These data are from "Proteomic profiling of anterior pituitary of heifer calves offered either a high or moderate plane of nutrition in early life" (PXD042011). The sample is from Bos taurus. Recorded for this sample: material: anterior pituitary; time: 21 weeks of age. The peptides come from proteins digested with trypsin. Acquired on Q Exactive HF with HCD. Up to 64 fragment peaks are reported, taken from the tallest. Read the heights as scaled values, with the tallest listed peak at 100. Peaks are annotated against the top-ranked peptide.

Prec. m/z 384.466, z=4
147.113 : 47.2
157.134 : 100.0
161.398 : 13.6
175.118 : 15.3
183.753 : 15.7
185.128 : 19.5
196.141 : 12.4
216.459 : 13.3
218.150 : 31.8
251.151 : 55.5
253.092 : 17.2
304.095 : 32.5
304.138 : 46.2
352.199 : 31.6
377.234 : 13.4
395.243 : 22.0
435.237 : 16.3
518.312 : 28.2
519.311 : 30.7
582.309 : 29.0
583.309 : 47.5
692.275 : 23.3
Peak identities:
- y1, 147.11
- y2, 218.15
- y7²⁺, 377.23
- b2, 251.15
- b3, 352.20
Best hit: LHTMALDHITAIAK, probability 90%
Modifications: none; Theoretical neutral mass: 1533.8337 Da; Matched intensity: 27%; Source protein: NBAS subunit of NRZ tethering complex (NBAS, A0A3Q1MF39); Taxon: Bos taurus; Neutral mass: 1533.835 Da